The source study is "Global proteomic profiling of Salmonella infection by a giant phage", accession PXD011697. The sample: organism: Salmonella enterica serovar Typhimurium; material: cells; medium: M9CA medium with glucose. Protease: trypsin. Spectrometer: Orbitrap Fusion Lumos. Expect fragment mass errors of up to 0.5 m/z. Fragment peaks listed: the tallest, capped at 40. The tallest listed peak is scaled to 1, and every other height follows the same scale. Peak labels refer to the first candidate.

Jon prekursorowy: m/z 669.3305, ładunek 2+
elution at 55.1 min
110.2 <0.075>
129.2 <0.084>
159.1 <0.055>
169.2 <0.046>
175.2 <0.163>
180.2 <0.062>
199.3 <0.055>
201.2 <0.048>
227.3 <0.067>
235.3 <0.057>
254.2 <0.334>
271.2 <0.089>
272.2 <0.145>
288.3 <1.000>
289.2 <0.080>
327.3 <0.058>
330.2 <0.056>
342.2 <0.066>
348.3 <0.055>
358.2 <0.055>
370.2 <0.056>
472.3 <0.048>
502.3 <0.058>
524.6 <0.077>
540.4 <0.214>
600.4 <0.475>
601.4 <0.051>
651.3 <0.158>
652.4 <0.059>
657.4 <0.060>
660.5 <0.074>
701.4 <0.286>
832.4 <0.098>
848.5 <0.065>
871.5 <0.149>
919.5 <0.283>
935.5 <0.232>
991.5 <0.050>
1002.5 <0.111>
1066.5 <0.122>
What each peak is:
m/z 175.2: y1 +R
m/z 289.2: y2 +N
m/z 600.4: y5 +PTL
m/z 701.4: y6 +T
m/z 848.5: y7 +M(ox)
m/z 935.5: y8 +S
m/z 1066.5: y9 +M
m/z 159.1: b2 +AS
m/z 272.2: b3 +L
m/z 271.2: y2-H2O
m/z 342.2: y6-H2O++
m/z 254.2: b3-H2O
m/z 472.3: b5-H2O
m/z 660.5: p-H2O++
m/z 601.4: y5 M+1
Top candidate: ASLMSM(ox)TPTLNR [very likely]; or ASLM(ox)SMTPTLNR [long shot]
The peaks do not settle the modification site.
Modified residues: oxidation on M6; Chemical formula: C54H96N16O19S2; Precursor mass error: -1.1 ppm; Matched intensity: 43%; Bonds covered: 8 of 11; Residues whose order the peaks leave open: A1-S2, P8-L10